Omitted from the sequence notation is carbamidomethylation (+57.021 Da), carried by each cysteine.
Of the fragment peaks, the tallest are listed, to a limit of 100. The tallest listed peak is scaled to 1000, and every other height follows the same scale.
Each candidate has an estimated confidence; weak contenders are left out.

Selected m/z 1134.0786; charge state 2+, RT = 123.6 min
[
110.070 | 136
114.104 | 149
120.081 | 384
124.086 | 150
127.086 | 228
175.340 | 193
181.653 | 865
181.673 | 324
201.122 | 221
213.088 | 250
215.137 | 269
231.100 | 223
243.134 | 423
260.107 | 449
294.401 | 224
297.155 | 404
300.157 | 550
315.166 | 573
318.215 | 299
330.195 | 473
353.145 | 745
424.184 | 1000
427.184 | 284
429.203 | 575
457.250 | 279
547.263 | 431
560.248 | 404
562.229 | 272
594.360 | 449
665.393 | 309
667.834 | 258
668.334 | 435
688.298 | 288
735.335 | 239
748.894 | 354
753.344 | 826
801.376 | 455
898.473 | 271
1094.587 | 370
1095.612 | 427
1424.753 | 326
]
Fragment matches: 318.215 y2; 594.360 y4; 665.393 y5; 300.157 b3; 429.203 b4; 560.248 b5; 688.298 b6; 801.376 b7
Rank 1: ADLEMQIESLTEELAYLKK(+43.01)
Assignment confidence: very low, 35%
Competing matches: ADLEMQIESLTEELAYLK(+43.01)K [very low, 5%]
The doubt is over which residue is modified.

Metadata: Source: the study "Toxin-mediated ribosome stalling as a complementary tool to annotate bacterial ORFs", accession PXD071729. Species: Mycobacterium tuberculosis H37Rv. The peptides come from proteins digested with trypsin. Tandem mass spectra were obtained on Orbitrap Eclipse.